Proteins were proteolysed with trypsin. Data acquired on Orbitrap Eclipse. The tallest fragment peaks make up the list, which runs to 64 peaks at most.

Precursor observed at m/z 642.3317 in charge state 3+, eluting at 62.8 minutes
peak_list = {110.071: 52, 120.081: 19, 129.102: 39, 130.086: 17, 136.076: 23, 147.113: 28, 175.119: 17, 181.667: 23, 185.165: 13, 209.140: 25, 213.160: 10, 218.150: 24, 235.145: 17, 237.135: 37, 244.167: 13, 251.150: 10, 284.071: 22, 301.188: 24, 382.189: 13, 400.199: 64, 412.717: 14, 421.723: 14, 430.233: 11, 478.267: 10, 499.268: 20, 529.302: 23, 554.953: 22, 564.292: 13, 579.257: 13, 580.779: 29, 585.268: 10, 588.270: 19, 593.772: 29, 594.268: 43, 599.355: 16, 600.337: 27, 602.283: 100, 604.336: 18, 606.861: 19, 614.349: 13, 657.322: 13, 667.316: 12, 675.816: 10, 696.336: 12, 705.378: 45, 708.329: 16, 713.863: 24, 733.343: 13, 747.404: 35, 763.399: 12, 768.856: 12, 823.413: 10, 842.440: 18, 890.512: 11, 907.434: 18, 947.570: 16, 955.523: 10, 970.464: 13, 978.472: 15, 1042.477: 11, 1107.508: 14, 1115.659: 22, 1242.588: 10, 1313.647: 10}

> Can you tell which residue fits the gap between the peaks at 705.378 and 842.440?
Taking the difference yields 137.062, in agreement with histidine (H), residue mass 137.059.

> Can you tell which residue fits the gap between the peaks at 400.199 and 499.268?
The match is valine (V): gap 99.069, residue mass 99.068.

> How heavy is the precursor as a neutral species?
Result 1923.973 Da; calc: (m/z − 1.00728) × 3.

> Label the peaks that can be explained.
* 110.071 = immonium H
* 129.102 = y1-H2O
* 130.086 = y1-NH3
* 136.076 = immonium Y
* 147.113 = y1
* 218.150 = y2
* 235.145 = a2
* 382.189 = b3-H2O
* 400.199 = b3
* 412.717 = y8-H2O++
* 421.723 = y8++
* 478.267 = y9++
* 499.268 = b4
* 554.953 = y16+++
* 564.292 = y11++
* 604.336 = y6
* 657.322 = y13++
* 705.378 = y7
* 713.863 = y14++
* 763.399 = y15++
* 823.413 = y16-NH3++
* 842.440 = y8
* 955.523 = y9
* 970.464 = b9
* 1242.588 = y12
* 1313.647 = y13

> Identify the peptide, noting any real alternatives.
1. YVHVLADGDIHTSGELAK: 99%